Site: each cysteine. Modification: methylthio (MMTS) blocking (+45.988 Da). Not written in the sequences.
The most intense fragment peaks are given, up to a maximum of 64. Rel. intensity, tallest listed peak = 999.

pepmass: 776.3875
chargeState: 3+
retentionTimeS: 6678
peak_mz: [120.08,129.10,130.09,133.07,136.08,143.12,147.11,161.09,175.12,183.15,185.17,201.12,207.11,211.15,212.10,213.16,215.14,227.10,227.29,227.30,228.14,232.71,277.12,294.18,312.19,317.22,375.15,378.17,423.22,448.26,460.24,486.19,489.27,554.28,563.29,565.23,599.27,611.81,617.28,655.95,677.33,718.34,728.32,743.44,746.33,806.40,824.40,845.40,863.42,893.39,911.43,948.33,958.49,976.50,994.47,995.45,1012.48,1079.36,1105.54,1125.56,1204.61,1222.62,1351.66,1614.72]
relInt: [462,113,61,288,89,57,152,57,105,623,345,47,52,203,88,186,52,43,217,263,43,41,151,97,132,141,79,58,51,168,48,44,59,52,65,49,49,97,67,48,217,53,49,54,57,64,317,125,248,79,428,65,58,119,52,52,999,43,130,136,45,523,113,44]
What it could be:
1. LVFETTDGIEPITSFNDMGIK: confident, 99%
Modified residues: none | Share of listed intensity explained: 76% | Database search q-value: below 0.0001 | Measured neutral mass: 2326.141 Da | Residues whose order the peaks leave open: L1-V2, F3-E4, T5-D7, G19-I20
Peak identities: 1012.48 (y9), 183.15 (int. PI-CO), 1222.62 (y11), 120.08 (immonium F), 911.43 (y8), 185.17 (a2), 824.40 (y7), 863.42 (b8), 677.33 (y6), 211.15 (int. PI), 213.16 (b2), 448.26 (y4), 147.11 (y1), 277.12 (int. FE), 317.22 (y3), 1125.56 (y10), 312.19 (int. PIT), 1105.54 (b10), 845.40 (b8-H2O), 976.50 (b9), 1351.66 (y12), 129.10 (y1-H2O), 611.81 (y11 2+), 294.18 (int. PIT-H2O), 375.15 (int. TTDG), 563.29 (y5), 806.40 (b7), 130.09 (y1-NH3), 489.27 (b4), 958.49 (b9-H2O), 378.17 (int. FET), 215.14 (int. IT), 554.28 (y10-H2O 2+), 995.45 (y9-NH3), 994.47 (y9-H2O), 1204.61 (y11-H2O), 227.10 (int. EP)

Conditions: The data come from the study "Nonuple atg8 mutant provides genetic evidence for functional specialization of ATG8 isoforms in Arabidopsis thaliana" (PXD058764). Organism: Arabidopsis thaliana. Recorded for this sample: strain: Col-0; material: seedlings, 7-day-old; extract: streptavidin pull-down of biotinylated proteins, on-bead trypsin digest. The proteins had been digested by trypsin. Fragmentation was carried out by HCD, with Orbitrap Exploris 480 as the instrument.